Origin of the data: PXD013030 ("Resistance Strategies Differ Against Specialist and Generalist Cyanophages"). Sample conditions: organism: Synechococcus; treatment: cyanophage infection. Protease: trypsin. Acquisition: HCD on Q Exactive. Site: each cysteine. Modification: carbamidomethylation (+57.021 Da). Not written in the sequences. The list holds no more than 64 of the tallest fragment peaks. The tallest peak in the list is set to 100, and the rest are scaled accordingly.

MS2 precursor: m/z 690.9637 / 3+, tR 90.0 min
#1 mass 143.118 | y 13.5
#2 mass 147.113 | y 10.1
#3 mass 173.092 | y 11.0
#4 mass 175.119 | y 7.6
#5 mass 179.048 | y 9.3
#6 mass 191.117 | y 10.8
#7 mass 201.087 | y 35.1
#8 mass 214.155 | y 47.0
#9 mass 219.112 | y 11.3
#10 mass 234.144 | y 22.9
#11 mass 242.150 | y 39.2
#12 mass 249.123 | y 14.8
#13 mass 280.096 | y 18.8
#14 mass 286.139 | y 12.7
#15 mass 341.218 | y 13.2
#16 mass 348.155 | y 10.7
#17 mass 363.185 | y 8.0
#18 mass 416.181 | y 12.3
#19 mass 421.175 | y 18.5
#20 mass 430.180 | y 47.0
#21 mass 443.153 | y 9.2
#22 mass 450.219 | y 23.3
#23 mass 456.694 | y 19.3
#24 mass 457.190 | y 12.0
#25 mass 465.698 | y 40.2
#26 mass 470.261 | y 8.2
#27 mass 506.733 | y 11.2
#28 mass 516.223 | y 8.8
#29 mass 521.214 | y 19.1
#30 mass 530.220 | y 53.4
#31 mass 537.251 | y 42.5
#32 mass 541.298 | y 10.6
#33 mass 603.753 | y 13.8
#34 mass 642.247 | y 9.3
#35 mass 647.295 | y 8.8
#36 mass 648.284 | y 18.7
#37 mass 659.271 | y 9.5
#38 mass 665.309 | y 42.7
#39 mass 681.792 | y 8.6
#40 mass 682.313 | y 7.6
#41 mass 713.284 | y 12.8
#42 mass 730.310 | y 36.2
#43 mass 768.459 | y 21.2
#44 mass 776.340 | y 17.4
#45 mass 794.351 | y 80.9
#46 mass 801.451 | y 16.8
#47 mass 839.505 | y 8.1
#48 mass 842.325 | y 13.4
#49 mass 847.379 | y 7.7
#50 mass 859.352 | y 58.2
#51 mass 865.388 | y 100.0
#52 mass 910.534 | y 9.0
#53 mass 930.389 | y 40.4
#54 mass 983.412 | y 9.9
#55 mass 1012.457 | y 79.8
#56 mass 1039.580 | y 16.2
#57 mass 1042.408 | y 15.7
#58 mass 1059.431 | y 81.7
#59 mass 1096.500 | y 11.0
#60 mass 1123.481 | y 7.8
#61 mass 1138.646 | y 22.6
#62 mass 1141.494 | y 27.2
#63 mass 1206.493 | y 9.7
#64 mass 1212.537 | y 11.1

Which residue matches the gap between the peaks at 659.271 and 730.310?
Spacing 71.039 -> alanine (A), residue mass 71.037.

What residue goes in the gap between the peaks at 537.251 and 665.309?
Gap 128.058: glutamine (Q), residue mass 128.059.

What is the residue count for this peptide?
Its length is 19 residues.

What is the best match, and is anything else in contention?
1. QDRDSGAEAEFAEQSSESK, probability 99%

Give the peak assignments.
147.113 [y(1)]; 234.144 [y(2)]; 363.185 [y(3)]; 450.219 [y(4)]; 537.251 [y(5)]; 665.309 [y(6)]; 794.351 [y(7)]; 865.388 [y(8)]; 1012.457 [y(9)]; 506.733 [y(9)^2+]; 1141.494 [y(10)]; 1212.537 [y(11)]; 659.271 [b(6)]; 730.310 [b(7)]; 859.352 [b(8)]; 430.180 [b(8)^2+]; 930.389 [b(9)]; 465.698 [b(9)^2+]; 1059.431 [b(10)]; 530.220 [b(10)^2+]; 1206.493 [b(11)]; 603.753 [b(11)^2+]; 173.092 [y(3)-18^2+]; 647.295 [y(6)-18]; 648.284 [y(6)-17]; 776.340 [y(7)-18]; 847.379 [y(8)-18]; 1123.481 [y(10)-18]; 642.247 [b(6)-17]; 713.284 [b(7)-17]; 842.325 [b(8)-17]; 421.175 [b(8)-18^2+]; 456.694 [b(9)-18^2+]; 457.190 [b(9)-17^2+]; 1042.408 [b(10)-17]; 521.214 [b(10)-18^2+]; 191.117 [internal-FA-28]; 201.087 [internal-AE]; 219.112 [internal-FA]; 348.155 [internal-AEF]

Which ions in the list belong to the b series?
b6, b7, b8, b9, b10 and b11.

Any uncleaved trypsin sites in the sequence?
Missed sites: 1, after R3.